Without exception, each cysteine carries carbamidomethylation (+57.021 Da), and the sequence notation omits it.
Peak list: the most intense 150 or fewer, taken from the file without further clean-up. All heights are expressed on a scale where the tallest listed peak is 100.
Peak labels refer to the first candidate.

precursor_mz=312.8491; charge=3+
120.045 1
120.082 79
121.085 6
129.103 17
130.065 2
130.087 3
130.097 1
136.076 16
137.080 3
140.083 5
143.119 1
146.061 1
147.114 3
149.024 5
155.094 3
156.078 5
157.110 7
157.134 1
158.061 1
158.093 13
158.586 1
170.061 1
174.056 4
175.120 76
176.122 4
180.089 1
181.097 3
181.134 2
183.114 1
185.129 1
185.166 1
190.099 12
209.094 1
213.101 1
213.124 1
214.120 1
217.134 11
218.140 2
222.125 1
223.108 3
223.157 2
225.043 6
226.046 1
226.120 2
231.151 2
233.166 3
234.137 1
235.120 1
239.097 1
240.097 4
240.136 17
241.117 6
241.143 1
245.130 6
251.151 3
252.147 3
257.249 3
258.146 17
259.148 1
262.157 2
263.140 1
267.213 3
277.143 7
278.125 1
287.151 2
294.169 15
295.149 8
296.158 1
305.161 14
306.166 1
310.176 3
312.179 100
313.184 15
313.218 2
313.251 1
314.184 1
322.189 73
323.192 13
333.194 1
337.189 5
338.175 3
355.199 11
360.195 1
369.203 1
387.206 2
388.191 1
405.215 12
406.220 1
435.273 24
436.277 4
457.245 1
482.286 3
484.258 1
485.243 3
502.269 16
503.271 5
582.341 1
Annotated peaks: 120.08 is imm F | 121.09 is imm F+i | 157.11 is y1-H2O | 158.09 is y1-NH3 | 175.12 is y1 | 176.12 is y1+i | 217.13 is int. PF-CO | 218.14 is y3^2 | 240.14 is b2-H2O | 241.12 is b2-NH3 | 245.13 is int. PF | 258.15 is b2 | 259.15 is b2+i | 305.16 is y2-NH3 | 306.17 is y2-NH3+i | 322.19 is y2 | 323.19 is y2+i | 337.19 is b3-H2O | 338.18 is b3-NH3 | 355.20 is b3 | 435.27 is y3 | 436.28 is y3+i | 484.26 is b4-H2O | 485.24 is b4-NH3 | 502.27 is b4 | 503.27 is b4+i | 582.34 is y4
Leading candidate: KEPFIFR
How sure: firm
Modified residues: none
Chemical formula: C46H69N11O10
Calculated monoisotopic mass: 935.5229 Da
Matched intensity: 56%
Bonds covered: 5 of 6
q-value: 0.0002
Order taken from the database: K1-E2

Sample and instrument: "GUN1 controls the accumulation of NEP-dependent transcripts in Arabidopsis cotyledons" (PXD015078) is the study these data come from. Organism: Arabidopsis thaliana. Enzyme: trypsin. MS/MS acquired on Q Exactive.